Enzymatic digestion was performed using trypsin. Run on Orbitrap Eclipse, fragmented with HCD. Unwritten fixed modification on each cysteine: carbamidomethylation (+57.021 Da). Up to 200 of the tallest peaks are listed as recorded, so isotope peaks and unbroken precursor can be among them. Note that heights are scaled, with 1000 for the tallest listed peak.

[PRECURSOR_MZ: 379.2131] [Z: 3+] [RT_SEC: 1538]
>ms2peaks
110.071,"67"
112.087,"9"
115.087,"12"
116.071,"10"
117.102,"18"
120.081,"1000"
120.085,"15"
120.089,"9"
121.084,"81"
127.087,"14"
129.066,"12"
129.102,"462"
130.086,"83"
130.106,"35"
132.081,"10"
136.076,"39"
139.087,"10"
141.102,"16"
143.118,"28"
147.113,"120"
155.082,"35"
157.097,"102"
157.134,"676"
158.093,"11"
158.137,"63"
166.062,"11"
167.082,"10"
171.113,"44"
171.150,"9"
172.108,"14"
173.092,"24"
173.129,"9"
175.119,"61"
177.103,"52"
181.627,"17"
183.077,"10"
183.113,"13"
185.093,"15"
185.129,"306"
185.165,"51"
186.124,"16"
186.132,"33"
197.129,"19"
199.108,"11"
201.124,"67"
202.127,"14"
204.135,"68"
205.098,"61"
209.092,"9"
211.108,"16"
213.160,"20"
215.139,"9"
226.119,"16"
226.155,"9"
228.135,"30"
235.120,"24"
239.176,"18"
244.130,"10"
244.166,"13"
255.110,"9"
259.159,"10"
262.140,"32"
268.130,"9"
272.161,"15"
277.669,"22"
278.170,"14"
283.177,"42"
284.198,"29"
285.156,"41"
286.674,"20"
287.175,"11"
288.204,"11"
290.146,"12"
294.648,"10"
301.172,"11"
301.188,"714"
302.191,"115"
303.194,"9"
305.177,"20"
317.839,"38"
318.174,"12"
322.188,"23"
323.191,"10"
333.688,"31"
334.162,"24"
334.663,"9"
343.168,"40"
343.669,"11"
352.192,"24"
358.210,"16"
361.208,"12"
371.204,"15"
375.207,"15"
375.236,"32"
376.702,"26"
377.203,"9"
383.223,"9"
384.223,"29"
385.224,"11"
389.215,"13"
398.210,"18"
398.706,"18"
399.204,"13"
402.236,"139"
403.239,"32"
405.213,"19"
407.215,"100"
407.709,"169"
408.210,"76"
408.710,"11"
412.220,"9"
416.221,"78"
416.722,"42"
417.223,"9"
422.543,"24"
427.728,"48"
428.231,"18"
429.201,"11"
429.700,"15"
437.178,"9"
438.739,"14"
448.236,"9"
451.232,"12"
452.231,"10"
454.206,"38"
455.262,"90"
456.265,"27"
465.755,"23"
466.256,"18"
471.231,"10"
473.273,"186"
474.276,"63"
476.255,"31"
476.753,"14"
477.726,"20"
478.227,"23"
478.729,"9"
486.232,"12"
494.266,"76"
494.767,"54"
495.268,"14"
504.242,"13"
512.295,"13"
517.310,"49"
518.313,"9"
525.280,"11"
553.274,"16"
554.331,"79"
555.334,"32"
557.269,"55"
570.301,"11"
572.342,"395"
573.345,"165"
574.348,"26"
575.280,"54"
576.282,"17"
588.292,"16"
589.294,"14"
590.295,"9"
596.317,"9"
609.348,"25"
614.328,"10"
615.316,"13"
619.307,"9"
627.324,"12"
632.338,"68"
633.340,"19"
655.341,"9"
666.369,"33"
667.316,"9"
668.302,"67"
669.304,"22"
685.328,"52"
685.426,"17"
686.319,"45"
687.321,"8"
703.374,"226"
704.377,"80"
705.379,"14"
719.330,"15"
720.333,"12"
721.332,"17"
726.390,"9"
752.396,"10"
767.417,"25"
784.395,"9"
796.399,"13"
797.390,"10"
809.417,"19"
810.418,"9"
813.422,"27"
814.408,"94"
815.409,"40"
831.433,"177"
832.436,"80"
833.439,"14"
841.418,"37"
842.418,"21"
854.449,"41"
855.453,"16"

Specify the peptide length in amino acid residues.
Its length is 11 residues.

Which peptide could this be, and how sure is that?
ALPSTGPHSLR 99%

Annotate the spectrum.
  110.07 H immonium
  112.09 R-NH3 immonium
  157.13 a2
  158.09 y1-NH3
  158.14 a2+i
  175.12 y1
  185.13 b2
  186.13 b2+i
  288.20 y2
  305.18 y5^2
  317.84 y9^3
  318.17 y9^3+i
  333.69 y6^2
  358.21 y3-NH3
  375.21 y7-H2O^2
  375.24 y3
  427.73 y8^2
  428.23 y8^2+i
  476.26 y9^2
  476.75 y9^2+i
  512.30 y4
  609.35 y5
  666.37 y6
  767.42 y7
  854.45 y8
  855.45 y8+i
Likely also present: ALVATPGK/2 at m/z 378.74, with y1 147.11, y2 204.14, b3 284.20, y3 301.19, y4 402.24, y5 473.27, y6 572.34, y7 685.43